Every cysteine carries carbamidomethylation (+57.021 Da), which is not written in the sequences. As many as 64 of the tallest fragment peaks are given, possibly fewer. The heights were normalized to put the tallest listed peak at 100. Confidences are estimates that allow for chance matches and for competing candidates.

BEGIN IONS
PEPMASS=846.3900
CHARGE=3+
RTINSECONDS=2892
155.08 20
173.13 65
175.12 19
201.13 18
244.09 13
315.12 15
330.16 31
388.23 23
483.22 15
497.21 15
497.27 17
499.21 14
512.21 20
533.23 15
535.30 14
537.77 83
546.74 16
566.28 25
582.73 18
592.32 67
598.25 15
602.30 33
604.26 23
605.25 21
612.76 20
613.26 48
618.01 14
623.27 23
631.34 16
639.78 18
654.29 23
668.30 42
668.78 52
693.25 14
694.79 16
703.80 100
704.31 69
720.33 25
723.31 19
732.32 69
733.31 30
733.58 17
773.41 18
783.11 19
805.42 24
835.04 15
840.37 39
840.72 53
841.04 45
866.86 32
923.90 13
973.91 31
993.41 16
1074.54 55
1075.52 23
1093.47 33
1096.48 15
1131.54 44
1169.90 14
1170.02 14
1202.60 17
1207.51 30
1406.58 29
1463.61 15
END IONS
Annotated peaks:
y1	175.12
y3	388.23
y4	535.30
y5	592.32
y7	805.42
y10	1074.54
y10 2+	537.77
y11	1131.54
y11 2+	566.28
y12	1202.60
b2	201.13
b3	330.16
b8	993.41
b8 2+	497.21
b9 2+	546.74
b10	1207.51
b10 2+	604.26
b12	1406.58
b12 2+	703.80
b13	1463.61
b13 2+	732.32
b16 2+	866.86
b17 2+	923.90
b12-H2O 2+	694.79
b13-H2O 2+	723.31
a2	173.13
precursor-H2O 3+	840.37
precursor-NH3 3+	840.72
int PGDNV	483.22
Possible peptides:
- TVEMHHEEVDQAGPGDNVGFNVR | 99%
Monoisotopic mass: 2536.1401 Da
Precursor error: +3.2 ppm
Intensity explained: 54%
Bonds covered: 14 of 22
Organism: Haloferax mediterranei
Order not shown by the fragments: T1-V2, M4-E8, P14-D16, N21-V22

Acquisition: The sample under study is from Haloferax mediterranei ATCC 33500. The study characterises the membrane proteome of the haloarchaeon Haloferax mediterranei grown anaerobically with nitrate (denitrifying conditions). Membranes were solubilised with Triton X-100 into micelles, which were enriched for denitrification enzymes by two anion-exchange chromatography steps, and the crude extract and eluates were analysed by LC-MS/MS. Recorded for this sample: strain: R-4 (ATCC 33500); material: membrane fraction (detergent micelles); genotype: wild type; treatment: anaerobic with 50 mM nitrate (denitrifying); time: 6 days anaerobic incubation; medium: 20% salt water with 0.5% yeast extract; extract: Triton X-100 solubilised membrane proteins; method: reversed-phase peptide LC, positive ESI QTOF, Auto MS/MS. Digestion protease: trypsin. Method used for fragmentation: CID.